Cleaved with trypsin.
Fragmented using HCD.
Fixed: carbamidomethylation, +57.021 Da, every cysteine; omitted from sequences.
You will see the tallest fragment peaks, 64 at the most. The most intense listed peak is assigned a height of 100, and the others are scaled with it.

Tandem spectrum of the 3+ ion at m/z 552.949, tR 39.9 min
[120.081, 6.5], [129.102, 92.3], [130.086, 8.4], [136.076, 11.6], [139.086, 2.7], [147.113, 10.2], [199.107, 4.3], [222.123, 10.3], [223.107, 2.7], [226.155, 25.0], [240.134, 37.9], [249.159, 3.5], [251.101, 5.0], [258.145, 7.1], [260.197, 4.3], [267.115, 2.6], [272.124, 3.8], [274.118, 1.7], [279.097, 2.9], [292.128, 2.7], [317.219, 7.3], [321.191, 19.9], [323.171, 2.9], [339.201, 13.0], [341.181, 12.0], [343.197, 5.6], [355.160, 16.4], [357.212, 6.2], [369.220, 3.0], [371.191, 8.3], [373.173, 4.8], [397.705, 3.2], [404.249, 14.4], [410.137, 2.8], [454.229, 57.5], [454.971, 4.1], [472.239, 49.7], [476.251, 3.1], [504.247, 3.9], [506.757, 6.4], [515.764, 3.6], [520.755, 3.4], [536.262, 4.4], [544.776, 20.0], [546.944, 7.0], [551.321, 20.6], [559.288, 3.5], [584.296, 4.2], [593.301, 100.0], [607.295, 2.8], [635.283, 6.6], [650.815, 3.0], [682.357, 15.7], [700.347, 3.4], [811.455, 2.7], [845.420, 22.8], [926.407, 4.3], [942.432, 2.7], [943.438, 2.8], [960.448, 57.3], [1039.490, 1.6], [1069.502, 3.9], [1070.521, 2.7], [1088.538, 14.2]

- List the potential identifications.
  EKVDPKDYMFSGLK 99%

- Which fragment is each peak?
  147.113 y_1, 260.197 y_2, 317.219 y_3, 404.249 y_4, 551.321 y_5, 682.357 y_6, 845.420 y_7, 960.448 y_8, 1088.538 y_9, 544.776 y_9++, 593.301 y_10++, 650.815 y_11++, 700.347 y_12++, 258.145 b_2, 357.212 b_3, 472.239 b_4, 129.102 y_1-H2O, 130.086 y_1-NH3, 942.432 y_8-H2O, 536.262 y_9-NH3++, 584.296 y_10-H2O++, 240.134 b_2-H2O, 339.201 b_3-H2O, 454.229 b_4-H2O, 397.705 b_7-H2O++, 546.944 precursor-H2O+++, 226.155 internal PK, 251.101 internal DY-CO, 274.118 internal FSG-H2O, 279.097 internal DY, 292.128 internal FSG, 341.181 internal DPK, 343.197 internal KVD, 410.137 internal DYM, 504.247 internal PKDY, 635.283 internal PKDYM, 120.081 immonium F, 136.076 immonium Y, 943.438 y_8-H2O M+1

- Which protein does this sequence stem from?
  Protein XRP2 (RP2, O75695), residues 33 to 46.

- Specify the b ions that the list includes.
  b2, b3 and b4.